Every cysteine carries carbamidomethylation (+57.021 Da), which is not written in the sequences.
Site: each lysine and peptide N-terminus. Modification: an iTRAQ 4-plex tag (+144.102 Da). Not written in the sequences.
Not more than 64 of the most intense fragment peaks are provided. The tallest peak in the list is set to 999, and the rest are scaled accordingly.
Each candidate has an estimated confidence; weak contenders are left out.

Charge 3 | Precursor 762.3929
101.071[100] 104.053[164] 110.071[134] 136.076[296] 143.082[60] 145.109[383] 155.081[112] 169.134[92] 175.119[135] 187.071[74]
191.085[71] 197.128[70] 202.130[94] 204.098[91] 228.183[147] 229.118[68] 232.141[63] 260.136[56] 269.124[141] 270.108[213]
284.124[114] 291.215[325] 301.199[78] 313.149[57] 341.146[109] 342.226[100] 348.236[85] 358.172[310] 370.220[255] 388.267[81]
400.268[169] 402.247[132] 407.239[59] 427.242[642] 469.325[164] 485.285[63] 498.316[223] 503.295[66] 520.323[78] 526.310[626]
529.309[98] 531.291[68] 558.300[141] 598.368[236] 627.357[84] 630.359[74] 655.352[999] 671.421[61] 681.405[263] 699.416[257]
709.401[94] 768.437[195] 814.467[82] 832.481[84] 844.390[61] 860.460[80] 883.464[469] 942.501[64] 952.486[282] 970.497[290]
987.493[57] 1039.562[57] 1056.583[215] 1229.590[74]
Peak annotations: {"y2 +NA": 204.098, "y4 +PG": 358.172, "y7 +KET": 860.460, "y9 +PV": 1056.583, "b1 +G": 202.130, "b3 +PA": 370.220, "b4 +G": 427.242, "b5 +V": 526.310, "b6 +E": 655.352, "b7 +L": 768.437, "b8 +N[+0.9840]": 883.464, "b9 +S": 970.497, "b11 +MQ": 1229.590, "y2-NH3": 187.071, "y4-NH3": 341.146, "y8-NH3": 942.501, "y9-NH3": 1039.562, "b9-H2O": 952.486, "a3": 342.226, "a5": 498.316, "a6": 627.357, "int(PG)": 155.081, "int(PV-CO)": 169.134, "int(PV)": 197.128, "int(VE)": 229.118, "int(PGN)": 269.124, "int(KE)": 402.247, "int(PVK)": 469.325, "int(KET-H2O)": 485.285, "int(KET)": 503.295, "int(PVKE)": 598.368, "int(PVKET)": 699.416, "Q immonium": 101.071, "M immonium": 104.053, "cleaved tag": 145.109}
ID: GPAGVELN[+0.9840]SMQPVKETPGNA
Match probability: 99%
Mods: deamidation on N8; Theoretical neutral mass: 2284.1613 Da; Bonds covered: 12 of 19; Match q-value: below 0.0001; Protein match: Solute carrier family 2, facilitated glucose transporter member 3 (Slc2a3, P32037); Position in protein: 474-493; Order not shown by the fragments: P2-A3, M10-Q11, P12-V13, K14-T16, P17-G18, N19-A20

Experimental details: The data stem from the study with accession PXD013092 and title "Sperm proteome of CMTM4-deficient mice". Sample species: Mus musculus. Recorded for this sample: material: sperm; itraq mix: Cmtm4 knockout and wild type. The sample was digested using trypsin. The mass spectrometer was Q Exactive.